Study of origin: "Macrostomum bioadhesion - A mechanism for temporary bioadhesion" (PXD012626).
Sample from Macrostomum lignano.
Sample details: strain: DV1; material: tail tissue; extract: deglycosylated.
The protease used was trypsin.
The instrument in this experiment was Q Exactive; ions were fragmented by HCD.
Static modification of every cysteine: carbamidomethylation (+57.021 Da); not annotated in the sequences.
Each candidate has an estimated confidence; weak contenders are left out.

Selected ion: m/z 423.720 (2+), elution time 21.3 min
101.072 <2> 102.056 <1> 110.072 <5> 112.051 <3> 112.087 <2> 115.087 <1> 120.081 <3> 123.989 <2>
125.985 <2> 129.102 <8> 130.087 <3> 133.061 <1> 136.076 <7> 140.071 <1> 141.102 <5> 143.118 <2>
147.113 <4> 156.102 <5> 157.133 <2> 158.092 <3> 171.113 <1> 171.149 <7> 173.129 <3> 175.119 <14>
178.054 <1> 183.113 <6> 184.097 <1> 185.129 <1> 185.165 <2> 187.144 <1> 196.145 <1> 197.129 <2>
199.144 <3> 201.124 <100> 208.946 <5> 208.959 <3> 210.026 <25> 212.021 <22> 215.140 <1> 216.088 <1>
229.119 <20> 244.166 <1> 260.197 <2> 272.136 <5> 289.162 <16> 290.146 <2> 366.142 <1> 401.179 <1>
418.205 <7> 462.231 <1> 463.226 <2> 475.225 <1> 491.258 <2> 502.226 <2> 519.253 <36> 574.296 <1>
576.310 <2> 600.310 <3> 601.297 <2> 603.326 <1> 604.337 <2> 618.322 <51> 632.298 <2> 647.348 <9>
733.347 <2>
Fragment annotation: immonium E at 102.06; immonium R-NH3 at 112.09; y1-NH3 at 158.09; y1 at 175.12; a2 at 201.12; b2 at 229.12; y2-NH3 at 272.14; y2 at 289.16; y3-NH3 at 401.18; y3 at 418.21; y4-NH3 at 502.23; y4 at 519.25; y5-H2O at 600.31; y5-NH3 at 601.30; y5 at 618.32
Best match: DIVTENR (prob. 99%)
Monoisotopic mass: 845.4243 Da
Backbone bonds with an ion: 5 of 6
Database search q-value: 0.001